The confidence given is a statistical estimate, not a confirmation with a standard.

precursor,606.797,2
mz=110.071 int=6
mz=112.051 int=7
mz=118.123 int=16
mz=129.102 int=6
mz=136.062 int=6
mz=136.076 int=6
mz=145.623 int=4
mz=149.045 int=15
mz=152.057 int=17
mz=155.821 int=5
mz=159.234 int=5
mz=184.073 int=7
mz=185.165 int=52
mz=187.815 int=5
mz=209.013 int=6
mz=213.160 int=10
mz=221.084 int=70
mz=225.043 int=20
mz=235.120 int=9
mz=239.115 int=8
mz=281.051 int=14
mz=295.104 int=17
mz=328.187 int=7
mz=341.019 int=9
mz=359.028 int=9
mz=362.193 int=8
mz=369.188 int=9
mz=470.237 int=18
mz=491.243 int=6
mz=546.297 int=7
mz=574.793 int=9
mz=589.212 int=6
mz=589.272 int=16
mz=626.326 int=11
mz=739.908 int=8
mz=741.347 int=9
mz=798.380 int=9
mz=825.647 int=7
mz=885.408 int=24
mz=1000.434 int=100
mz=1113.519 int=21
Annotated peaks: imm(H) 110.071 | a_2 185.165 | b_2 213.160 | int TH 239.115 | b_3 328.187 | y_3 369.188 | y_4 470.237 | y_6 626.326 | y_7 741.347 | y_8 798.380 | y_9 885.408 | y_10 1000.434 | y_11 1113.519
Putative peptide: VLDSGDGVTHNV, very strong, 99%
Modified residues: none | Molecular formula: C50H81N15O20 | Explained intensity: 47% | Bonds covered: 8 of 11 | Order taken from the database: G7-V8, H10-V12

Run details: Sample organism: Homo sapiens. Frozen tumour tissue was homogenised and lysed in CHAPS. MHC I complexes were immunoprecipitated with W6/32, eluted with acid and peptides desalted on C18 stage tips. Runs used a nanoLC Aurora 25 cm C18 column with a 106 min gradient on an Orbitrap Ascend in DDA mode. Experimental condition: material: primary tumor tissue (rectum); clinical group: rectum adenocarcinoma; extract: HLA class I peptides (W6/32 immunoprecipitation). No digest: the peptides were measured without adding a protease. Acquisition instrument: Orbitrap Ascend.